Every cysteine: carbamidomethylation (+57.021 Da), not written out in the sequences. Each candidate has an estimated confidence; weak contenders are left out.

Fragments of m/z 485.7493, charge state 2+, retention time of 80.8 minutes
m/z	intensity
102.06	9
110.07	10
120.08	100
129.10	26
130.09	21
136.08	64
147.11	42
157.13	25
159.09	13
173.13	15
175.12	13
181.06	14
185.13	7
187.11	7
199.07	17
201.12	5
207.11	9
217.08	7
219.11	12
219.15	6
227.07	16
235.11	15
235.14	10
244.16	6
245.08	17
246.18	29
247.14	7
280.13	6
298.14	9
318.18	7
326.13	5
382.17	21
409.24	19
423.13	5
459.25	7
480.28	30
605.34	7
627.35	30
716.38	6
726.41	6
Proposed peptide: EDVFAYVK
Probability correct: 99%
Chemical formula: C46H67N9O14; Calculated mass: 969.4807 Da; Precursor mass error: +3.4 ppm; Residues the ladder does not order: E1-D2
Peak assignments:
102.06	a1
120.08	F immonium
129.10	y1-H2O
130.09	y1-NH3
136.08	Y immonium
147.11	y1
207.11	int. AY-CO
217.08	a2
219.11	int. FA
219.15	int. VF-CO
227.07	b2-H2O
235.11	int. AY
245.08	b2
246.18	y2
247.14	int. VF
318.18	int. VFA
326.13	b3-H2O
382.17	int. FAY
409.24	y3
480.28	y4
627.35	y5
726.41	y6

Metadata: Proteolysis: trypsin. Note that the data were acquired on Q Exactive with HCD fragmentation.